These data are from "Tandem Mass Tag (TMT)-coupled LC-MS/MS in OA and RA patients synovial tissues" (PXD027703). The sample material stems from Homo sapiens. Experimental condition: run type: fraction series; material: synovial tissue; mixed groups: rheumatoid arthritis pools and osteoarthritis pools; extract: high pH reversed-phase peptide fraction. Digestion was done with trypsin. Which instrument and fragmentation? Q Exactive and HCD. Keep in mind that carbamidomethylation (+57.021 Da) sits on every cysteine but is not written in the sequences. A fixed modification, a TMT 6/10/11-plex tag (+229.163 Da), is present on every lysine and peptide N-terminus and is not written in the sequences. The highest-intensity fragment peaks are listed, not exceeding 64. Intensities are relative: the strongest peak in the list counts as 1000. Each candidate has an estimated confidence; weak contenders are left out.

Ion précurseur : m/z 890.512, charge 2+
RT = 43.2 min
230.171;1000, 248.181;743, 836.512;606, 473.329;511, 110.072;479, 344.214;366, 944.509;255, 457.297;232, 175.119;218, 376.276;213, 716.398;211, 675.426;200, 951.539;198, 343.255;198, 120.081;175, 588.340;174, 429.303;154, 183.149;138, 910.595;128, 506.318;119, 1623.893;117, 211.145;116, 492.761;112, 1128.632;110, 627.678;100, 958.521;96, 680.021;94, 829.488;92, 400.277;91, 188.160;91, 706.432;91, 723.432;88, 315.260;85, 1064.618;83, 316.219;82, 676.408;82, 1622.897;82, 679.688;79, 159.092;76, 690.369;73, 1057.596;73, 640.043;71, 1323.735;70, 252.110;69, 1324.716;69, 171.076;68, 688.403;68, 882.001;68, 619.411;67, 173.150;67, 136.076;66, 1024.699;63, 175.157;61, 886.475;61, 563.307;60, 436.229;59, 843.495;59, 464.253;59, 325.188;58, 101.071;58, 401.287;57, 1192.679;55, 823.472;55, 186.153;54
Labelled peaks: 101.071 [immonium Q], 110.072 [immonium H], 175.119 [y1], 230.171 [intact tag], 316.219 [a1], 344.214 [b1], 401.287 [y3], 429.303 [a2], 436.229 [int LAHN], 457.297 [b2], 588.340 [b3], 688.403 [a4], 690.369 [b10^2], 716.398 [b4], 723.432 [y6], 829.488 [b5], 836.512 [y7], 882.001 [precursor-NH3^2], 944.509 [b6], 951.539 [y8], 1057.596 [b7], 1064.618 [y9], 1128.632 [b8], 1192.679 [y10], 1323.735 [y11]
Best hit: NLMQLN[Deamidated]LAHNILR, 99%
Intensity explained: 51%; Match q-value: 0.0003; Stretches of unproven order: H9-N10